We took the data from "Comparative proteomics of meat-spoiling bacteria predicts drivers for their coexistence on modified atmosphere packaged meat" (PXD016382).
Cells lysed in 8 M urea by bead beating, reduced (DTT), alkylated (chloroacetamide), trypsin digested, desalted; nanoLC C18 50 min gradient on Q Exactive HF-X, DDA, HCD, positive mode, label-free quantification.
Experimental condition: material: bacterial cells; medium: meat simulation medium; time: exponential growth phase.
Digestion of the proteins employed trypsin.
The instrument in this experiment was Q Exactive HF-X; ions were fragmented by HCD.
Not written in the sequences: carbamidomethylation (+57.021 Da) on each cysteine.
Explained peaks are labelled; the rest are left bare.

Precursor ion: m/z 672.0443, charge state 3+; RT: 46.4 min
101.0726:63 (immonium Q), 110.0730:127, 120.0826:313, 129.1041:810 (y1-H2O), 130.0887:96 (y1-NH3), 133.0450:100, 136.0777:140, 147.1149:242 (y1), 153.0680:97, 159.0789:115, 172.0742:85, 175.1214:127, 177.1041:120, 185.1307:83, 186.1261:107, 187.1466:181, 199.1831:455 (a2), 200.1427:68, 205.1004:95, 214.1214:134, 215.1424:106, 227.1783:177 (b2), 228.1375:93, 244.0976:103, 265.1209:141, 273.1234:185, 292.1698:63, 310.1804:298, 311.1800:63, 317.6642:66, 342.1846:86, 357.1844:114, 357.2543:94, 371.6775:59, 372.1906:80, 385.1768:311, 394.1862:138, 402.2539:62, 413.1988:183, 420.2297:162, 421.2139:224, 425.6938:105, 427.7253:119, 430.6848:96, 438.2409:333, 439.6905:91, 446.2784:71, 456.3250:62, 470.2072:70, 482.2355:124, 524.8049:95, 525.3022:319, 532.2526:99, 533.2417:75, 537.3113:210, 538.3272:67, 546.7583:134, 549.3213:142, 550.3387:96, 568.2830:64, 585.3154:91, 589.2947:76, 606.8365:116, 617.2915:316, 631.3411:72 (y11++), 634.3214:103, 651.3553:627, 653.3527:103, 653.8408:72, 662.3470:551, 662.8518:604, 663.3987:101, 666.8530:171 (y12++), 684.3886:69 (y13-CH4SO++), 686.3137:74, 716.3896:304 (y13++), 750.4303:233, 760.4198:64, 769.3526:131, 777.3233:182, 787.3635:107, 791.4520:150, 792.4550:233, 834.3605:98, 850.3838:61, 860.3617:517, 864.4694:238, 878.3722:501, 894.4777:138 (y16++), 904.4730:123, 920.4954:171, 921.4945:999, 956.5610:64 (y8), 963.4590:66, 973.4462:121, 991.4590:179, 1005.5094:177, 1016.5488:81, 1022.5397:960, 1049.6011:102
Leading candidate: LIENIVAAM(+15.99)SPVKDEQIK 0.90
Modified residues: oxidation on M9
Elemental formula: C88H152N22O29S
Monoisotopic mass: 2013.0816 Da
Precursor mass error: +14.6 ppm
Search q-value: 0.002
Precursor neutral mass: 2013.111 Da
Order not fixed by the main ion series: E3-I5, A8-S10, P11-I17
Further peaks fit a co-eluting peptide: EYKEELFNLR, 2+, precursor 670.86. Ions: 175.1214 y1 | 402.2539 y3 | 421.2139 b3 | 549.3213 y4 | 791.4520 y6 | 920.4954 y7